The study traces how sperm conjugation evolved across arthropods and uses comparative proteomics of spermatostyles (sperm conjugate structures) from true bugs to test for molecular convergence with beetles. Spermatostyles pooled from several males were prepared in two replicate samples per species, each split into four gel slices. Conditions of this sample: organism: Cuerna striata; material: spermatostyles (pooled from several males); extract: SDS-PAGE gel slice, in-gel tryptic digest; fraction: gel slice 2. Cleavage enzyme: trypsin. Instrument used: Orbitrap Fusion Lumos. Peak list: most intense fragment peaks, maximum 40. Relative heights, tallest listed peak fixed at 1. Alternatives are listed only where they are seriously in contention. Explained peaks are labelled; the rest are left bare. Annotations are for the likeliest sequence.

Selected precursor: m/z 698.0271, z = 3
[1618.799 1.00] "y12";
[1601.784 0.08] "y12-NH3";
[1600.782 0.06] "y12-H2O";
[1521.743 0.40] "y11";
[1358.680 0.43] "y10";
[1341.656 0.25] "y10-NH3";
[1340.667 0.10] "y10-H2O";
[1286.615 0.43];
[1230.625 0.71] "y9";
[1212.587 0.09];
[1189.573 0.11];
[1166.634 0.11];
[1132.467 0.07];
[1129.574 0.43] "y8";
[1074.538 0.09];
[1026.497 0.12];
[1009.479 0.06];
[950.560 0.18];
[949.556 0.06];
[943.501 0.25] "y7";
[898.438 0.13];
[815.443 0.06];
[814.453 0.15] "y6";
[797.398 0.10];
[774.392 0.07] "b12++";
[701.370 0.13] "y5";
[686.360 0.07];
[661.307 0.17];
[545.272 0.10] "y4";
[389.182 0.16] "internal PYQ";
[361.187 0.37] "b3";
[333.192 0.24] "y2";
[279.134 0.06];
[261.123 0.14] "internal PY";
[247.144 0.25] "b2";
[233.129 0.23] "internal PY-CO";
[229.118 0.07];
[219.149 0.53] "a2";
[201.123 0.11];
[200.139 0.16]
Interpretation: FVNLPYQTWELRPDWK
Match probability: 0.99
PTMs: none
Chemical formula: C101H142N24O25
Monoisotopic mass: 2091.0578 Da
Precursor mass error: +0.8 ppm
Matched intensity: 73%
Backbone bonds with an ion: 12 of 15
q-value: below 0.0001
Protein match: CASC1 C-terminal domain-containing protein (g.5123, A0A1B6FPG4)
Neutral mass: 2091.059 Da
Order taken from the database: F1-V2, P13-D14, W15-K16